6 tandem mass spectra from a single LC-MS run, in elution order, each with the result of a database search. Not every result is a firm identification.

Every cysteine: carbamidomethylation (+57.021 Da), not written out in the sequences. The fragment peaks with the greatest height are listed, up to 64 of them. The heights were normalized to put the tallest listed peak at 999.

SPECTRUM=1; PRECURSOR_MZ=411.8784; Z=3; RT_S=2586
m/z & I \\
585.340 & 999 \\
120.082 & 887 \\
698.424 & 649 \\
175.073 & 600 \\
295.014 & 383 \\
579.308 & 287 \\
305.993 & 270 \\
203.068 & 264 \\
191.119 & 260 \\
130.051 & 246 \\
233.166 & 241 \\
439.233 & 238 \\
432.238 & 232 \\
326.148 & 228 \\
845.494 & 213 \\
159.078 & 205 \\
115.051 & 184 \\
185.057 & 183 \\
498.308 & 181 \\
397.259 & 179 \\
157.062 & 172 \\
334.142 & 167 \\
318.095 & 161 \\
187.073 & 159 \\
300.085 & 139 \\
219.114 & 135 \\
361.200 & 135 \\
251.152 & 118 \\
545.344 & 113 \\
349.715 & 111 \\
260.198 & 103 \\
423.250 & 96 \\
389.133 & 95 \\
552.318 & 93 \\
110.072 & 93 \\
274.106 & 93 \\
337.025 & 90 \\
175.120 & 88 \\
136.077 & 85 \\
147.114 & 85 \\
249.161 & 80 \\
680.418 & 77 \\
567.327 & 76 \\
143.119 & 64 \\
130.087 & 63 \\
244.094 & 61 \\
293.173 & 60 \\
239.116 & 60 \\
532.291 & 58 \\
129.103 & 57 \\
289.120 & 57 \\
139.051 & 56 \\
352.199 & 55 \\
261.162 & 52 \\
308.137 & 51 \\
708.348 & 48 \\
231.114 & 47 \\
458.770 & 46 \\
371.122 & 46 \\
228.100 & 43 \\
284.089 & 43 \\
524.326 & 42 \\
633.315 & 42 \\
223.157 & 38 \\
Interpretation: N[+0.9840]SDAFLSTHLK - almost certain
Chemical formula: C54H84N14O19; Calculated monoisotopic mass: 1232.6037 Da; Error: +7.8 ppm; Protein: C3a anaphylatoxin chemotactic receptor (C3AR1, Q16581); Protein's organism: Homo sapiens; Observed mass: 1232.613 Da; Order taken from the database: N1-S2
Fragment assignments:
* 110.072 = immonium H
* 120.082 = immonium F
* 129.103 = y1-H2O
* 130.087 = y1-NH3
* 147.114 = y1
* 159.078 = DA-CO internal
* 175.073 = a2
* 185.057 = b2-H2O
* 187.073 = DA internal
* 191.119 = AF-CO internal
* 203.068 = b2
* 219.114 = AF internal
* 223.157 = HL-CO internal
* 233.166 = FL-CO internal
* 239.116 = TH internal
* 251.152 = HL internal
* 260.198 = y2
* 261.162 = FL internal
* 274.106 = SDA internal
* 293.173 = y5^2
* 300.085 = b3-H2O
* 308.137 = STH-H2O internal
* 318.095 = b3
* 326.148 = STH internal
* 334.142 = DAF internal
* 349.715 = y6^2
* 352.199 = THL internal
* 371.122 = b4-H2O
* 389.133 = b4
* 397.259 = y3
* 423.250 = y7^2
* 439.233 = LSTH internal
* 458.770 = y8^2
* 498.308 = y4
* 567.327 = y5-H2O
* 585.340 = y5
* 680.418 = y6-H2O
* 698.424 = y6
* 845.494 = y7

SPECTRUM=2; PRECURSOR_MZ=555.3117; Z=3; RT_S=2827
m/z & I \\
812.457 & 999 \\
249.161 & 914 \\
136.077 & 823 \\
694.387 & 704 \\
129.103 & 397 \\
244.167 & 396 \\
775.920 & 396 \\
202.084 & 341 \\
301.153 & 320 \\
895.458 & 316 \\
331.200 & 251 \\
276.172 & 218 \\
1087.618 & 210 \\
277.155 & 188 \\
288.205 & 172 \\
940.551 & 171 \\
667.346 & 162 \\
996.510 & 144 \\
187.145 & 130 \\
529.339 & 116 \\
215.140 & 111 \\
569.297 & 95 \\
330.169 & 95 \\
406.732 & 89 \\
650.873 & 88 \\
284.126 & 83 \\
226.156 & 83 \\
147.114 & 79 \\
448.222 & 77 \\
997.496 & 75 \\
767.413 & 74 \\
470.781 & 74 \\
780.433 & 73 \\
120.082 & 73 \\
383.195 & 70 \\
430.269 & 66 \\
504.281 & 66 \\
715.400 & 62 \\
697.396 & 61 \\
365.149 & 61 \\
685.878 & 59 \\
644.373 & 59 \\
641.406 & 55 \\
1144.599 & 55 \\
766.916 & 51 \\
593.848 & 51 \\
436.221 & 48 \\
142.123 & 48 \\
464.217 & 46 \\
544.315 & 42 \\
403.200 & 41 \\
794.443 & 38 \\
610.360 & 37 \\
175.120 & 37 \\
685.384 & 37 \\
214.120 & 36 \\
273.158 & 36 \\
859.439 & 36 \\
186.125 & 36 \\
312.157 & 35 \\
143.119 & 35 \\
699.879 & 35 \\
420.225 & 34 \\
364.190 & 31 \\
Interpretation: LYSNVFKPADVVSPK - almost certain
Chemical formula: C78H122N18O22; Calculated monoisotopic mass: 1662.8981 Da; Error: +9.1 ppm; Protein: C3a anaphylatoxin chemotactic receptor (C3AR1, Q16581); Protein's organism: Homo sapiens; Observed mass: 1662.913 Da; Order taken from the database: A9-D10
Fragment assignments:
* 120.082 = immonium F
* 129.103 = y1-H2O
* 136.077 = immonium Y
* 147.114 = y1
* 186.125 = NV-CO internal
* 202.084 = SN internal
* 214.120 = NV internal
* 226.156 = y2-H2O
* 244.167 = y2
* 249.161 = a2
* 276.172 = FK internal
* 277.155 = b2
* 284.126 = PAD internal
* 301.153 = SNV internal
* 331.200 = y3
* 364.190 = b3
* 365.149 = YSN internal
* 383.195 = PADV internal
* 406.732 = y8^2
* 430.269 = y4
* 448.222 = SNVF internal
* 464.217 = YSNV internal
* 470.781 = y9^2
* 529.339 = y5
* 544.315 = y10^2
* 569.297 = PADVVS internal
* 593.848 = y11^2
* 650.873 = y12^2
* 685.384 = y13-H2O^2
* 685.878 = y13-NH3^2
* 694.387 = y13^2
* 697.396 = y7-H2O
* 715.400 = y7
* 766.916 = y14-H2O^2
* 767.413 = y14-NH3^2
* 775.920 = y14^2
* 794.443 = y8-H2O
* 812.457 = y8
* 940.551 = y9
* 1087.618 = y10

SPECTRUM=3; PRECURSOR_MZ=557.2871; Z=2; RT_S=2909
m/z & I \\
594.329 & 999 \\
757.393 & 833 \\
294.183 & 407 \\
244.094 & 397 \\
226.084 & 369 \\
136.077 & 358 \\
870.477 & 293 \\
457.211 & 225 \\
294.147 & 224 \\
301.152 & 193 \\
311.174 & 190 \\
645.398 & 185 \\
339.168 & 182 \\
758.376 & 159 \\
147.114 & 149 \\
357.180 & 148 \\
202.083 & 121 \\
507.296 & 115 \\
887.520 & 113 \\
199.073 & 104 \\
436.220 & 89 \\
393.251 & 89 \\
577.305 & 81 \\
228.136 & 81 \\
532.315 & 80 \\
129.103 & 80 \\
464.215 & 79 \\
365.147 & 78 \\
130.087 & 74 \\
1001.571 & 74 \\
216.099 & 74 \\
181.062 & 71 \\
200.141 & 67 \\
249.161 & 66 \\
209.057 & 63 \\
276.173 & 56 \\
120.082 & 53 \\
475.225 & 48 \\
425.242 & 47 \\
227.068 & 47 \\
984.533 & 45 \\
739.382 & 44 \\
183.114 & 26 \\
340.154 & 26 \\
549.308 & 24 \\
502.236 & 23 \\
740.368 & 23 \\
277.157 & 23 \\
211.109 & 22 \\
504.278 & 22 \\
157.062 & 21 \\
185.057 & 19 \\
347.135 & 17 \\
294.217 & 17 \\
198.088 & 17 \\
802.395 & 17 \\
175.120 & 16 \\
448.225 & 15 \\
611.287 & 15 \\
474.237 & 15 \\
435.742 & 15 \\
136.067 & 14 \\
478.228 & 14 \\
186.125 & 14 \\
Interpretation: Q[+0.9840]NLYSNVFK - highly likely
Chemical formula: C51H76N12O16; Calculated monoisotopic mass: 1112.5502 Da; Error: +8.5 ppm; Protein: C3a anaphylatoxin chemotactic receptor (C3AR1, Q16581); Protein's organism: Homo sapiens; Observed mass: 1112.560 Da; Order taken from the database: Q1-N2
Fragment assignments:
* 120.082 = immonium F
* 129.103 = y1-H2O
* 130.087 = y1-NH3
* 136.077 = immonium Y
* 147.114 = y1
* 200.141 = NL-CO internal
* 202.083 = SN internal
* 216.099 = a2
* 226.084 = b2-H2O
* 227.068 = b2-NH3
* 228.136 = NL internal
* 244.094 = b2
* 276.173 = y2-H2O
* 277.157 = y2-NH3
* 294.183 = y2
* 301.152 = SNV internal
* 339.168 = b3-H2O
* 340.154 = b3-NH3
* 347.135 = YSN-H2O internal
* 357.180 = b3
* 365.147 = YSN internal
* 393.251 = y3
* 435.742 = y7^2
* 448.225 = SNVF internal
* 464.215 = YSNV internal
* 502.236 = b4-H2O
* 507.296 = y4
* 577.305 = y5-NH3
* 594.329 = y5
* 739.382 = y6-H2O
* 740.368 = y6-NH3
* 757.393 = y6
* 870.477 = y7

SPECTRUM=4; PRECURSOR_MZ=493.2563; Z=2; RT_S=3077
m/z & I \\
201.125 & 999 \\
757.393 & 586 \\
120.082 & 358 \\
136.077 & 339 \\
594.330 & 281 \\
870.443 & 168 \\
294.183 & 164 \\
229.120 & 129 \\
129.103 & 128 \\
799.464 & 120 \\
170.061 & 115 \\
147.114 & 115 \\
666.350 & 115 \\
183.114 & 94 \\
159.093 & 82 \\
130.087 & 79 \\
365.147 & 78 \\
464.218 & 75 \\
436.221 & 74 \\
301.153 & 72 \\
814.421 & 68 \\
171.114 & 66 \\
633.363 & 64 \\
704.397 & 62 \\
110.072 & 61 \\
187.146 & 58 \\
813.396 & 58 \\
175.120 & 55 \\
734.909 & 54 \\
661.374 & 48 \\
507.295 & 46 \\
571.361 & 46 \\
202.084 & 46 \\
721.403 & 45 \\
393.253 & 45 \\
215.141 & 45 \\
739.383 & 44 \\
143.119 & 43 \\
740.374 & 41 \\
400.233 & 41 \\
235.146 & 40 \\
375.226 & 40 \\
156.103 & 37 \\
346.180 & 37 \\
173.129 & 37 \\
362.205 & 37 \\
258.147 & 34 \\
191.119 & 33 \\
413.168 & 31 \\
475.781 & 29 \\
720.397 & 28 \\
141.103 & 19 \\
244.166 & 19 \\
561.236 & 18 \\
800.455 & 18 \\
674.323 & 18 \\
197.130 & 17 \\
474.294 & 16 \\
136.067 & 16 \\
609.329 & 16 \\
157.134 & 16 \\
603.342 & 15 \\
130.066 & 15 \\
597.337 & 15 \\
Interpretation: N[+0.9840]LYSNVFK - almost certain
Chemical formula: C46H68N10O14; Calculated monoisotopic mass: 984.4916 Da; Error: +6.5 ppm; Protein: C3a anaphylatoxin chemotactic receptor (C3AR1, Q16581); Protein's organism: Homo sapiens; Observed mass: 984.498 Da; Order taken from the database: N1-L2
Fragment assignments:
* 120.082 = immonium F
* 129.103 = y1-H2O
* 130.087 = y1-NH3
* 136.077 = immonium Y
* 147.114 = y1
* 201.125 = a2
* 202.084 = SN internal
* 229.120 = b2
* 294.183 = y2
* 301.153 = SNV internal
* 365.147 = YSN internal
* 393.253 = y3
* 464.218 = YSNV internal
* 507.295 = y4
* 594.330 = y5
* 674.323 = b6-H2O
* 739.383 = y6-H2O
* 757.393 = y6

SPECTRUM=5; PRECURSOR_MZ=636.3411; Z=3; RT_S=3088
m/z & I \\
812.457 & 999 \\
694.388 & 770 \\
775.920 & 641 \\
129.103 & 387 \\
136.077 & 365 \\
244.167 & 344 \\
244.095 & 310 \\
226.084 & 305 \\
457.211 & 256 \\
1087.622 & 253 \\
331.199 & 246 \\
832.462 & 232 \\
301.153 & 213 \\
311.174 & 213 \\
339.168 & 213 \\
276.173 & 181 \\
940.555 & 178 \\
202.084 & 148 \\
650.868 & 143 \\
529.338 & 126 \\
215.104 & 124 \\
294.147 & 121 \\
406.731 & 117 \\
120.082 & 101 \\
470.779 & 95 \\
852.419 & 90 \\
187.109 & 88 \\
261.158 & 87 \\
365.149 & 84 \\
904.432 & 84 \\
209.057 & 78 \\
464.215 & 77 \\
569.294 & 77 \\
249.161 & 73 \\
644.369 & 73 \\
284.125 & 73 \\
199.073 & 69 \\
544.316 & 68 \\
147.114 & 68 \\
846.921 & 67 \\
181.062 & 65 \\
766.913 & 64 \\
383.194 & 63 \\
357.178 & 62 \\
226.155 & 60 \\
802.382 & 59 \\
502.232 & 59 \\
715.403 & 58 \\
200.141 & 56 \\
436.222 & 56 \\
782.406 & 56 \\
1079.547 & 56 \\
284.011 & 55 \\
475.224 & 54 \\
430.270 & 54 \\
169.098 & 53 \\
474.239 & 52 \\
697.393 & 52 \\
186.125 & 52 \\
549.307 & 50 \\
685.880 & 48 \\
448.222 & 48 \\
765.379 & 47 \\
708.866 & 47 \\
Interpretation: Q[+0.9840]NLYSNVFKPADVVSPK - more likely than not / QN[+0.9840]LYSNVFKPADVVSPK - less likely
Positional isomers that this scan does not fully resolve.
Protein: C3a anaphylatoxin chemotactic receptor (C3AR1, Q16581); Protein's organism: Homo sapiens; Observed mass: 1906.001 Da
Fragment assignments, taking the likeliest candidate:
* 120.082 = immonium F
* 129.103 = y1-H2O
* 136.077 = immonium Y
* 147.114 = y1
* 169.098 = PA internal
* 187.109 = VS internal
* 202.084 = SN internal
* 215.104 = DV internal
* 226.084 = b2-H2O
* 226.155 = y2-H2O
* 244.095 = b2
* 244.167 = y2
* 276.173 = FK internal
* 284.125 = PAD internal
* 301.153 = SNV internal
* 331.199 = y3
* 339.168 = b3-H2O
* 357.178 = b3
* 365.149 = YSN internal
* 383.194 = PADV internal
* 406.731 = y8^2
* 430.270 = y4
* 448.222 = SNVF internal
* 464.215 = YSNV internal
* 470.779 = y9^2
* 502.232 = b4-H2O
* 529.338 = y5
* 544.316 = y10^2
* 569.294 = PADVVS internal
* 644.369 = y6
* 650.868 = y12^2
* 685.880 = y13-NH3^2
* 694.388 = y13^2
* 697.393 = y7-H2O
* 715.403 = y7
* 766.913 = y14-H2O^2
* 775.920 = y14^2
* 802.382 = b7-H2O
* 812.457 = y8
* 832.462 = y15^2
* 940.555 = y9
* 1087.622 = y10

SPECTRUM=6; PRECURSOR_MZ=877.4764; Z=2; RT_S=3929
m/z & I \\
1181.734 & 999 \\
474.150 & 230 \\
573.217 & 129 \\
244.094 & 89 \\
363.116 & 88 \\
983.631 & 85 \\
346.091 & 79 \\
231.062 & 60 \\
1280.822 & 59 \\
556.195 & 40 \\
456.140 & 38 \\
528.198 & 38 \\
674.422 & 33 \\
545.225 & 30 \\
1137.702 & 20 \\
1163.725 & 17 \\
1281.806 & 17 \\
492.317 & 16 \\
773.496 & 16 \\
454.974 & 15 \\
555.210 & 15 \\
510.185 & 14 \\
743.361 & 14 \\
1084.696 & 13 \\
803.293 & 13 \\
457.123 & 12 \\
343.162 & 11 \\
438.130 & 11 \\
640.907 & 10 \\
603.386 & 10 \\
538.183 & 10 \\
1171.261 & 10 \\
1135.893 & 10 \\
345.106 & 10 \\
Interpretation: DDDQVPTPLVAITITR - almost certain
Chemical formula: C76H128N20O27; Calculated monoisotopic mass: 1752.9258 Da; Error: +7.1 ppm; Protein: C3a anaphylatoxin chemotactic receptor (C3AR1, Q16581); Protein's organism: Homo sapiens; Observed mass: 1752.938 Da; Order taken from the database: P6-T7, P8-L9, I12-R16
Fragment assignments:
* 231.062 = b2
* 244.094 = DQ internal
* 343.162 = DQV internal
* 346.091 = b3
* 456.140 = b4-H2O
* 457.123 = b4-NH3
* 474.150 = b4
* 492.317 = y9^2
* 545.225 = a5
* 555.210 = b5-H2O
* 556.195 = b5-NH3
* 573.217 = b5
* 603.386 = y5
* 640.907 = y12^2
* 674.422 = y6
* 773.496 = y7
* 983.631 = y9
* 1163.725 = y11-H2O
* 1181.734 = y11

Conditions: The sample comes from Homo sapiens. Fragmentation method: HCD.